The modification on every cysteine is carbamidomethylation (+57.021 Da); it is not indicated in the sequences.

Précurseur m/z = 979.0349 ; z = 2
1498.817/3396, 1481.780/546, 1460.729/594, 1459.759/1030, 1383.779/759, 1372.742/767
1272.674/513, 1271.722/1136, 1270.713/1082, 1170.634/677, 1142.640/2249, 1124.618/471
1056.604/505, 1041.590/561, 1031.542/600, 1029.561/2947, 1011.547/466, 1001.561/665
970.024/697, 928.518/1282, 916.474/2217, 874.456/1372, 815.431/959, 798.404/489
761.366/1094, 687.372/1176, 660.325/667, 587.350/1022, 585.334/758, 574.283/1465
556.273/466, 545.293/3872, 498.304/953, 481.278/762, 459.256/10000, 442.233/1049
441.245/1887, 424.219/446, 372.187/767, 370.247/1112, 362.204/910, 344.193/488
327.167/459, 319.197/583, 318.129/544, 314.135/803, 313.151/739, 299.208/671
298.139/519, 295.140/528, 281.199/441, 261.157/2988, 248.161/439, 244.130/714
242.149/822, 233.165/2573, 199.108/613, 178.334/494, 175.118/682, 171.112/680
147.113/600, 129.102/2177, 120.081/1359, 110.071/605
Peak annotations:
147.113: y1 +K
261.157: y2 +N
362.204: y3 +T
459.256: y4 +P
574.283: y5 +D
687.372: y6 +L
815.431: y7 +Q
928.518: y8 +L
1041.590: y9 +I
1170.634: y10 +E
1372.742: y12 +TT
1459.759: y13 +S
299.208: b3 +KGL
370.247: b4 +A
498.304: b5 +Q
585.334: b6 +S
916.474: b9 +TTE
1029.561: b10 +I
1142.640: b11 +L
1270.713: b12 +Q
1383.779: b13 +L
1498.817: b14 +D
129.102: y1-H2O
244.130: y2-NH3
344.193: y3-H2O
441.245: y4-H2O
442.233: y4-NH3
556.273: y5-H2O
798.404: y7-NH3
281.199: b3-H2O
481.278: b5-NH3
1011.547: b10-H2O
1124.618: b11-H2O
1481.780: b14-NH3
1001.561: a10
970.024: precursor-H2O 2+
171.112: int. GL
199.108: int. PT
242.149: int. LQ
295.140: int. PTN-H2O
313.151: int. PTN
314.135: int. DPT
1271.722: b12 isotope
Top hit: KGLAQSTTEILQLDPTNK (0.99)
Formula: C84H145N23O30
Monoisotopic mass: 1956.0528 Da
Precursor mass error: +1.3 ppm
Explained intensity: 74%
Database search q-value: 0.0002
Stretches of unproven order: K1-L3

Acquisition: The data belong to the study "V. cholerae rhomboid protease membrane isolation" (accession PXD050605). The sample under study is from Vibrio cholerae O1 biovar El Tor str. N16961. Cells lysed by French Press, membranes pelleted by ultracentrifugation, SDS-PAGE gel cut into 10 bands, in-gel trypsin digestion, nanoLC-MS/MS on Orbitrap Fusion Lumos, data-dependent acquisition. Protein cleavage by trypsin. The peptides were measured on Orbitrap Fusion Lumos.